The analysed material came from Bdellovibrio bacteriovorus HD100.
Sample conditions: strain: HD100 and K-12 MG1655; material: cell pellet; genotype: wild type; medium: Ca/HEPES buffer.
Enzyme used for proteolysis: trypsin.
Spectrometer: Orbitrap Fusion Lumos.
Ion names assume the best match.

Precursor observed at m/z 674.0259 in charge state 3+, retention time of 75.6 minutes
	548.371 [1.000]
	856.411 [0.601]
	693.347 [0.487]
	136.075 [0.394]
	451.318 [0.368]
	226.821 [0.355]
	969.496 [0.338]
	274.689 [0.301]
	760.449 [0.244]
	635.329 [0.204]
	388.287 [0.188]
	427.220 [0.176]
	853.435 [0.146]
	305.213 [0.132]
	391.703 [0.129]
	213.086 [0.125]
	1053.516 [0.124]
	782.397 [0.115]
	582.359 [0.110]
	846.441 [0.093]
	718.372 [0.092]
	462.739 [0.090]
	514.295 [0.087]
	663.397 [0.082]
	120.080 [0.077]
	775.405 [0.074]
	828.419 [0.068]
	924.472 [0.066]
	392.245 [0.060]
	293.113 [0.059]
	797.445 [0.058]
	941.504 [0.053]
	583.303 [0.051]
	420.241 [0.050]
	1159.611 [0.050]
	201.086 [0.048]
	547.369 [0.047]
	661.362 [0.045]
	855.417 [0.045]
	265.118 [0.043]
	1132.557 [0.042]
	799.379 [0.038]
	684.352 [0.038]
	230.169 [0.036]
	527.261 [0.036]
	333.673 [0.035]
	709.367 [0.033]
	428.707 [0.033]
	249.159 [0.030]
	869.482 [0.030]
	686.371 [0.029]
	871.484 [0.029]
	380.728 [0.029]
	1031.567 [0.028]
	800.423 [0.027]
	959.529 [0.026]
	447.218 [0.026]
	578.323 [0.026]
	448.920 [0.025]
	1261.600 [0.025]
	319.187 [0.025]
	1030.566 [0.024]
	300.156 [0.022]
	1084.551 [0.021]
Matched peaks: 451.32 = y1, 797.45 = y4, 635.33 = b3, 782.40 = b4, 853.44 = b5, 924.47 = b6, 1053.52 = b7, 120.08 = imm. F, 305.21 = whole tag
Possible sequences:
#1 [TMTpro]-TNDFAAEVAAQM[Oxidation]K[TMTpro], probability 99%
PTMs: a TMTpro tag on the N-terminus, oxidation on M12 and a TMTpro tag on K13; Calculated mass: 2019.0592 Da; Cleavages seen: 7 of 12; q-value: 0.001; Source protein: Elongation factor Ts (tsf, P61331); Organism: Bdellovibrio bacteriovorus; Order not fixed by the main ion series: T1-D3, V8-A9, A10-M12
Apparently also in the isolation window: [TMTpro]-SWDYLYEPDPK[TMTpro] [z=3] - 548.37 = y2, 578.32 = b2, 663.40 = y3, 693.35 = b3, 760.45 = y4, 856.41 = b4, 969.50 = b5, 1132.56 = b6, 1261.60 = b7